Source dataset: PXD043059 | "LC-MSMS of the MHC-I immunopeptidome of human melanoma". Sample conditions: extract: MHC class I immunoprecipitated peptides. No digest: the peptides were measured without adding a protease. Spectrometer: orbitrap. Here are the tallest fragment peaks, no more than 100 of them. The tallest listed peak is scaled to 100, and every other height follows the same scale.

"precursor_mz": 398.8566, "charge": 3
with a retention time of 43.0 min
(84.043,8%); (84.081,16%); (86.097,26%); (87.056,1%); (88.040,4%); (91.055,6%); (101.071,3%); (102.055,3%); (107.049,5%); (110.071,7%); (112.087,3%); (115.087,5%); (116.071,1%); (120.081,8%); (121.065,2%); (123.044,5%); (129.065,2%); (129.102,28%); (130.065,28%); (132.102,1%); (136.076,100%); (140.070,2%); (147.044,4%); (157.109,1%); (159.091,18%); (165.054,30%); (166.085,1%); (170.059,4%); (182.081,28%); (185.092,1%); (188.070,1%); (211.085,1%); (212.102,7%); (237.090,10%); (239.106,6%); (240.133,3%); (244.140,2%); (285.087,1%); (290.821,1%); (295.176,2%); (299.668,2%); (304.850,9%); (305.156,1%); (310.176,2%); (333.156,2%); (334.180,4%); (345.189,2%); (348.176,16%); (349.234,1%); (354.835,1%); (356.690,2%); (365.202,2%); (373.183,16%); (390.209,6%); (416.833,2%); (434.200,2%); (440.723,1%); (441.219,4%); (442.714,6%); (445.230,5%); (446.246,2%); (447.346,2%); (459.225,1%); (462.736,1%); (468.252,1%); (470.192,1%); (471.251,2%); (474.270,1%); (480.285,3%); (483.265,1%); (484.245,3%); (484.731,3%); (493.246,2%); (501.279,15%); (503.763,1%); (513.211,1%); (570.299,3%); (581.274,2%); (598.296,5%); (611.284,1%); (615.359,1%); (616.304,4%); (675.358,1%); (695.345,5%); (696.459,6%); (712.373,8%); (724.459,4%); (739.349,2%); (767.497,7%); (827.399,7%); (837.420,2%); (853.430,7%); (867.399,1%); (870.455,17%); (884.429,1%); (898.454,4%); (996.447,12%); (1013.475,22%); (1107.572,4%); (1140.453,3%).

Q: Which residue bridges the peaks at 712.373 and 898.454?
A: The gap is 186.081, which matches tryptophan (W), residue mass 186.079.

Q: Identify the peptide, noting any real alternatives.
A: RSEKPNWDY, probability 99%

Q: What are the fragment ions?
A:
182.081	y1
244.140	b2
373.183	b3
501.279	b4
299.668	b5^2
712.373	b6
356.690	b6^2
898.454	b7
1013.475	b8
483.265	b4-18
695.345	b6-17
348.176	b6-17^2
440.723	b7-18^2
441.219	b7-17^2
996.447	b8-17
345.189	a3
870.455	a7
212.102	int. PN
513.211	int. PNWD
84.043	E-18 immonium
84.081	K-17 immonium
87.056	N immonium
88.040	D immonium
102.055	E immonium
112.087	R-17 immonium
136.076	Y immonium
159.091	W immonium